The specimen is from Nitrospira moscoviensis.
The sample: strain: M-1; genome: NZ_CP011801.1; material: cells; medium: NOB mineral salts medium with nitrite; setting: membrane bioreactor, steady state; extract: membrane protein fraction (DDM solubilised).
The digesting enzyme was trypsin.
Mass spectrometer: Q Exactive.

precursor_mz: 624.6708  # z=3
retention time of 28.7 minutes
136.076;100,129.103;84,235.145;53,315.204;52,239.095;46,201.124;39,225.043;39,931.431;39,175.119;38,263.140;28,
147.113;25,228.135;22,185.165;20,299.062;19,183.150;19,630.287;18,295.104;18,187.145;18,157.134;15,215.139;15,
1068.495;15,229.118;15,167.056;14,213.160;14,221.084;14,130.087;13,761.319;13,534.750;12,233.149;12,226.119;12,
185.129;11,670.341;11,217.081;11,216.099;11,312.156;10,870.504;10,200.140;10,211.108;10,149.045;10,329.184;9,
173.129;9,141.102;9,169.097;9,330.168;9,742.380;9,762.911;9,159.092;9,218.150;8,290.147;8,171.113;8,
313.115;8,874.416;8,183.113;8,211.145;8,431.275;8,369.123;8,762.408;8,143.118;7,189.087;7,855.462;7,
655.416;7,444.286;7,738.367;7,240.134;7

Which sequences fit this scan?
{"VQTLDNALM[Oxidation]SQLNIPAK": "99%"}

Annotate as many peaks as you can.
129.103 (y1-H2O), 130.087 (y1-NH3), 147.113 (y1), 200.140 (a2), 201.124 (y2-NH3), 211.108 (b2-NH3), 218.150 (y2), 228.135 (b2), 312.156 (b3-NH3), 315.204 (y3), 329.184 (b3), 330.168 (internal-TLD), 655.416 (y6), 742.380 (b7), 855.462 (b8), 870.504 (y8)

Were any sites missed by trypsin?
No, none.

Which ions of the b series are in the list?
b2, b3, b7 and b8.